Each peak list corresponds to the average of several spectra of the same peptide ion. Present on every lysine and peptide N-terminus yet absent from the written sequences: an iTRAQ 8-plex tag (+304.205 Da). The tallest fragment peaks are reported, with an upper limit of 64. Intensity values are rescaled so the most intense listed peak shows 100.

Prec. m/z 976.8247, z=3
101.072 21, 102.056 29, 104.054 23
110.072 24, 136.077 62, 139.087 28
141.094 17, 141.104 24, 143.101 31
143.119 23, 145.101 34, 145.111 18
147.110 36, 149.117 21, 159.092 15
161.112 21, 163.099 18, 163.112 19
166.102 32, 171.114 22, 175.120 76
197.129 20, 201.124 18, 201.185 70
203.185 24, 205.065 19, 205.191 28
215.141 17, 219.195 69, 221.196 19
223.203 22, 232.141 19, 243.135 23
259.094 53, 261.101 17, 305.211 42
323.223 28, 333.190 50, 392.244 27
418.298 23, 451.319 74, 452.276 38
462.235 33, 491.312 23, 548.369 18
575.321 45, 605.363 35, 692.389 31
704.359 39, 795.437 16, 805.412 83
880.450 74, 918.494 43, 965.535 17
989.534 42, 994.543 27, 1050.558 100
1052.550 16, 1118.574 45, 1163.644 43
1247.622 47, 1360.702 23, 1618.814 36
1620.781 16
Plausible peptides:
1) SVNSMGLGIM[Oxidation]GGGSLEEALTELETGR | 0.99
Modifications: oxidation on M10
Molecular formula: C114[13C]7H206N33[15N]O45S2
Calculated monoisotopic mass: 2927.4523 Da
From protein: NADH-quinone oxidoreductase subunit G (nuoG, P33602)
Species: Escherichia coli
Peak annotations: 175.120: y1, 232.141: y2, 333.190: y3, 462.235: y4, 575.321: y5, 704.359: y6, 805.412: y7, 918.494: y8, 989.534: y9, 1118.574: y10, 1247.622: y11, 1360.702: y12, 1618.814: y16, 392.244: b1, 491.312: b2, 605.363: b3, 692.389: b4, 880.450: b6, 1050.558: b8, 1163.644: b9, 143.119: internal-GL-CO, 171.114: internal-GL, 197.129: internal-LT-H2O, 201.124: internal-SL, 205.065: internal-M[Oxidation]G, 215.141: internal-LT, 243.135: internal-LE, 259.094: internal-EE, 102.056: immonium E, 104.054: immonium M, 305.211: whole tag

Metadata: Origin (species): Escherichia coli. The fragmentation method was HCD.